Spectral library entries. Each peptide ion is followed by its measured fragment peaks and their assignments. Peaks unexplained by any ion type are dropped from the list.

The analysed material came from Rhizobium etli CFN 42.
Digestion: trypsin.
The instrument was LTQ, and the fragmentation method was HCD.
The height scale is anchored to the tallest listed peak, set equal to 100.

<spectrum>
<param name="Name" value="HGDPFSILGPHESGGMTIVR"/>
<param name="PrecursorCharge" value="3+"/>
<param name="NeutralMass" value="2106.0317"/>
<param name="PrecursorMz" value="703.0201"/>
<mz>110.072 175.120 195.089 292.106 310.116 488.321 543.775 579.792 592.300 620.813 644.311 677.350 697.018 733.407 754.356 820.439 867.444 899.474 924.461 949.482 956.988 985.499 1086.538 1183.595 1240.616 1353.700</mz>
<i>94 59 51 25 83 21 16 19 22 26 15 17 28 25 22 64 19 100 25 56 22 33 20 42 66 27</i>
<assignment>"imm. H" "y1" "b2" "b3-18" "b3" "y4" "y10^2" "b11^2" "y11^2" "y12^2" "b12^2" "y13^2" "parent-18^3" "y7" "b7" "y8" "b8" "y17^2" "b9" "y9" "y18^2" "y19^2" "y10" "y11" "y12" "y13"</assignment>
</spectrum>
Estimated confidence: 99%

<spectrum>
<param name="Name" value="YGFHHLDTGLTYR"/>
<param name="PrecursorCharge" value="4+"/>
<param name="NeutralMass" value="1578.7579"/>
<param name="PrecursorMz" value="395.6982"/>
<mz>110.072 120.082 136.077 158.093 175.120 193.098 220.120 321.158 338.184 342.158 421.220 435.700 439.232 477.220 479.216 503.237 505.730 514.735 534.305 591.328 642.283 692.374 807.404 1028.461</mz>
<i>22 19 100 10 98 8 12 11 58 7 7 15 86 12 7 6 11 14 9 17 7 11 7 9</i>
<assignment>"imm. H" "imm. F" "imm. Y" "y1-17" "y1" "a2" "y3^2" "y2-17" "y2" "internal GFH" "y3-18" "b7^2" "y3" "b8-18^2" "internal GFHH" "internal HHLD" "b9-18^2" "b9^2" "y4-18" "y5-18" "b5" "y6-18" "y7-18" "b9"</assignment>
</spectrum>
Estimated confidence: 99%

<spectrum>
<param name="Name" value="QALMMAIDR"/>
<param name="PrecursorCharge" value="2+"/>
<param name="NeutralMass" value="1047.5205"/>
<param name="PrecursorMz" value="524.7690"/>
<mz>157.134 172.109 175.120 182.093 185.129 200.104 201.124 229.119 290.147 295.178 296.162 313.189 403.232 427.201 474.270 515.764 605.310 736.351 849.435 920.473</mz>
<i>15 21 93 36 15 19 32 16 11 18 28 23 23 22 67 97 100 88 89 28</i>
<assignment>"internal AL-28" "a2" "y1" "b2-18" "internal AL" "b2" "internal ID-28" "internal ID" "y2" "b3-18" "b3-17" "b3" "y3" "b4-17" "y4" "parent-18^2" "y5" "y6" "y7" "y8"</assignment>
</spectrum>
Estimated confidence: 99%